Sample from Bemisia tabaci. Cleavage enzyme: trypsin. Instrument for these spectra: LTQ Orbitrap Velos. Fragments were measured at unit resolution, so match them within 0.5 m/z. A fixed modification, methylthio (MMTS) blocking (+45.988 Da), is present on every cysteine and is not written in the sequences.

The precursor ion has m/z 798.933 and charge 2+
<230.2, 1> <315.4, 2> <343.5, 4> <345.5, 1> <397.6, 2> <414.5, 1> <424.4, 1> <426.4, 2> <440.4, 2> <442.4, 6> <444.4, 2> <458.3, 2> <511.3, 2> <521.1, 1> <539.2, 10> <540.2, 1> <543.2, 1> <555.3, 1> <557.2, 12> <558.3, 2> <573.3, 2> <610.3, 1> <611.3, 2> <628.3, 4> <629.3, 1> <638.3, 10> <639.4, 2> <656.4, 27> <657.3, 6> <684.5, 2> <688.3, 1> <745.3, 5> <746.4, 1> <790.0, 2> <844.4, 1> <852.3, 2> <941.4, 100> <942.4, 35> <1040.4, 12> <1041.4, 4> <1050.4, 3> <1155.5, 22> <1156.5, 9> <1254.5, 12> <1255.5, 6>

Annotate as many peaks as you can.
442.4	b5
539.2	b6-18
540.2	b6-18 13C
557.2	b6
558.3	b6 13C
573.3	y5
628.3	a7
638.3	b7-18
639.4	b7-18 13C
656.4	b7
657.3	b7 13C
745.3	y7
746.4	y7 13C
941.4	y9
942.4	y9 13C
1040.4	y10
1041.4	y10 13C
1155.5	y11
1156.5	y11 13C
1254.5	y12
1255.5	y12 13C

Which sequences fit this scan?
1. TGAIVDVPVGDDILGR (almost certain, 99%)

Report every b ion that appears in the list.
b5, b6 and b7.

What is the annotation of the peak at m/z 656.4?
The signal at m/z 656.4 corresponds to b7, namely the first 7 residues (TGAIVDV), charge 1+.

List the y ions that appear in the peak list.
y5, y7, y9, y10, y11 and y12.

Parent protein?
ATP synthase subunit alpha (BEMITA_LOCUS592, A0A9N9ZZH8), residues 132 to 147.